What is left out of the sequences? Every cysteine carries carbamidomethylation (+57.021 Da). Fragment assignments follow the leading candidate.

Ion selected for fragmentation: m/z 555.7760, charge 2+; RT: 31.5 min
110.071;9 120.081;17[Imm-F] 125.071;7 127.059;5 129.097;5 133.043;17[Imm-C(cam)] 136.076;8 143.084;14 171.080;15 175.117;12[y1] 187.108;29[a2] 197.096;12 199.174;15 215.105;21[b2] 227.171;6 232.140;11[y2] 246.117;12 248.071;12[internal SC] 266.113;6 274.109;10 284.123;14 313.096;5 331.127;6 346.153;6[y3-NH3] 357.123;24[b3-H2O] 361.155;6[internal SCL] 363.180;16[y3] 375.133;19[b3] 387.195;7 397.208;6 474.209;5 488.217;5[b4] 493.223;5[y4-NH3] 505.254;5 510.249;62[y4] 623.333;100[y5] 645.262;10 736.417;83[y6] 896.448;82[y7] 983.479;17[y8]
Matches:
* (+26)-TSCLLFMGR	good, 90%
Modified residues: an acetaldehyde adduct on the N-terminus
Error: +1.1 ppm
Intensity explained: 75%
Bond coverage: 8 of 8
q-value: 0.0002
Protein: Heparin cofactor 2 (SERPIND1, P05546)
Residues: 484-492
Measured neutral mass: 1109.537 Da
Order not shown by the fragments: none

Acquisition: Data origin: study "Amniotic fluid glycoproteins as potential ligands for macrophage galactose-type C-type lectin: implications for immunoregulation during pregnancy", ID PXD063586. Origin (species): Homo sapiens. The study tests whether human amniotic fluid glycoproteins bind the macrophage galactose-type C-type lectin (MGL, CLEC10A), a possible immunoregulatory route during pregnancy. Amniotic fluid proteins were isolated by MGL pull-down and by the GalNAc-binding lectins WFL and VVL, and identified by LC-MS/MS. MGL-isolated proteins were also separated by gel into fractions. The enzyme used for digestion was trypsin. Note that the instrument was Orbitrap Exploris 480.